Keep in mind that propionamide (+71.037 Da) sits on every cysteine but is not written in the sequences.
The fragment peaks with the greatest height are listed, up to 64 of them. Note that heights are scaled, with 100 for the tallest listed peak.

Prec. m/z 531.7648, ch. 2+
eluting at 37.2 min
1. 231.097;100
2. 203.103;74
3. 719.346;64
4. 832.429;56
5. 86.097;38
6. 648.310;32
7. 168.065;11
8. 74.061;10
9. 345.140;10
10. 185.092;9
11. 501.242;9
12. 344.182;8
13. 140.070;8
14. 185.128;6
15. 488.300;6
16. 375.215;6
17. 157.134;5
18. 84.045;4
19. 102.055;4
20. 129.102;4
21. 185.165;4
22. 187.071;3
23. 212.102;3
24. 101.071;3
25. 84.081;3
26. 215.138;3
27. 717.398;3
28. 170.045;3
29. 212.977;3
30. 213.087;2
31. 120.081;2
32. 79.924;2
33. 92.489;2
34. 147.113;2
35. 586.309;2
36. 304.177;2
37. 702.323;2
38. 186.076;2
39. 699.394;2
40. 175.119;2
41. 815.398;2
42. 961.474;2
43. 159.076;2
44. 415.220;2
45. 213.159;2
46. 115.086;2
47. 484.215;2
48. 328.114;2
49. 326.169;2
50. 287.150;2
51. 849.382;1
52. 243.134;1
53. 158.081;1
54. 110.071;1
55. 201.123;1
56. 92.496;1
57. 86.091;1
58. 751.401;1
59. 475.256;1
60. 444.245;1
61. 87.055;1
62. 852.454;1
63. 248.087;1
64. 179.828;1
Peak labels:
248.087 → y2
345.140 → y3
501.242 → y4
648.310 → y5
719.346 → y6
832.429 → y7
961.474 → y8
231.097 → b2
344.182 → b3
415.220 → b4
328.114 → y3-NH3
484.215 → y4-NH3
702.323 → y6-NH3
815.398 → y7-NH3
213.087 → b2-H2O
326.169 → b3-H2O
74.061 → a1
203.103 → a2
157.134 → int. IA-CO
185.128 → int. IA
212.102 → int. PN
215.138 → int. EI-CO
243.134 → int. EI
304.177 → int. FR
375.215 → int. AFR
488.300 → int. IAFR
84.045 → imm E-H2O
86.097 → imm L/I
87.055 → imm N
102.055 → imm E
120.081 → imm F
Putative peptide: TEIAFRPND (high, 99%)
Elemental formula: C46H71N13O16 | Precursor mass error: +0.8 ppm | Explained intensity: 84% | Bonds covered: 7 of 8 | From protein: Sodium/potassium-transporting ATPase subunit beta (ATP1B1, G3MWR4) | Protein positions: 86-94 | Order not fixed by the main ion series: N8-D9

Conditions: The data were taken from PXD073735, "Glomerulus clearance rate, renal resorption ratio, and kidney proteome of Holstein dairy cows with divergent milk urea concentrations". The material is from Bos taurus. Experimental condition: strain: German Holstein; material: kidney cortex and medulla; medium: total mixed ration, 15% crude protein. Peptides were generated by digestion with trypsin. The peptides were measured on Q Exactive HF.